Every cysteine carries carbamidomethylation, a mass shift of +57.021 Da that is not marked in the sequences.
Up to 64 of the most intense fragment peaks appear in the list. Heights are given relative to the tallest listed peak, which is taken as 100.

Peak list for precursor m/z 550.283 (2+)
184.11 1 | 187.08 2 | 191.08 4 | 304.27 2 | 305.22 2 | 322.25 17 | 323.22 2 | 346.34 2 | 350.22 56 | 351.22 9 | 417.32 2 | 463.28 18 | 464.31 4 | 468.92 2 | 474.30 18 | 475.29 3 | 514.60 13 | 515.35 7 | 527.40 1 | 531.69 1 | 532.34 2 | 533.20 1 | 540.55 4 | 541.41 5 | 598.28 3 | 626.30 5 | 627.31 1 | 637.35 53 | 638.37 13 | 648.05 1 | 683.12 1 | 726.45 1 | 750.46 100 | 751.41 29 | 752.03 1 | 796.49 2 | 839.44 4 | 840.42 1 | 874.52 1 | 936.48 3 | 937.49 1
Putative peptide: YWIYGLER
Confidence: 0.99
Modified residues: none; Chemical formula: C54H74N12O13; Calculated monoisotopic mass: 1098.5498 Da; Backbone bonds with an ion: 6 of 7; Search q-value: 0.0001; Precursor neutral mass: 1098.551 Da; Order not fixed by the main ion series: E7-R8
Peak identities: 304.27 -> y2, 322.25 -> a2, 350.22 -> b2, 351.22 -> b2 iso1, 417.32 -> y3, 463.28 -> b3, 464.31 -> b3 iso1, 468.92 -> y7²⁺, 474.30 -> y4, 475.29 -> y4 iso1, 541.41 -> parent-H2O²⁺, 598.28 -> a4, 626.30 -> b4, 627.31 -> b4 iso1, 637.35 -> y5, 638.37 -> y5 iso1, 750.46 -> y6, 751.41 -> y6 iso1, 936.48 -> y7, 937.49 -> y7 iso1

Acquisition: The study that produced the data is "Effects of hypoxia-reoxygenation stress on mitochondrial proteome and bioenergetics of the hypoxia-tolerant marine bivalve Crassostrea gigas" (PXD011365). Source organism: Magallana gigas. Protease: trypsin. Low-resolution MS/MS; allow 0.5 m/z on fragment masses.